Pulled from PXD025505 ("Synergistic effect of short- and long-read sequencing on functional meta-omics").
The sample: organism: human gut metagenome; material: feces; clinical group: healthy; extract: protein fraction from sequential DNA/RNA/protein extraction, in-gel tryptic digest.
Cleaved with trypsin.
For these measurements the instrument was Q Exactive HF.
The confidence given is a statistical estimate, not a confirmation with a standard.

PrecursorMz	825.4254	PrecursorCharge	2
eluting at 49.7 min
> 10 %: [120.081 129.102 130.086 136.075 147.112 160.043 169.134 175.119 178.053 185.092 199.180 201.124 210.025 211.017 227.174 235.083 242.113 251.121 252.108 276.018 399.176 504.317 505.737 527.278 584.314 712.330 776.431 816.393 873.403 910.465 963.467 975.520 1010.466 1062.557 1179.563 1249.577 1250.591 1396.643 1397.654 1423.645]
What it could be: {"LIEGNIHSSDVFYR": "probable"}
Modified residues: none
Elemental formula: C74H112N20O23
Matched intensity: 30%
Bond coverage: 6 of 13
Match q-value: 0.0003
Measured neutral mass: 1648.836 Da
Residues the ladder does not order: E3-N5, S8-D10, V11-Y13
Peaks accounted for: 120.081 is imm. F, 136.075 is imm. Y, 175.119 is y1, 199.180 is a2, 227.174 is b2, 505.737 is y8^2+, 527.278 is b5, 584.314 is y4, 712.330 is y12^2+, 816.393 is parent-18^2+, 873.403 is y7, 1010.466 is y8, 1423.645 is y12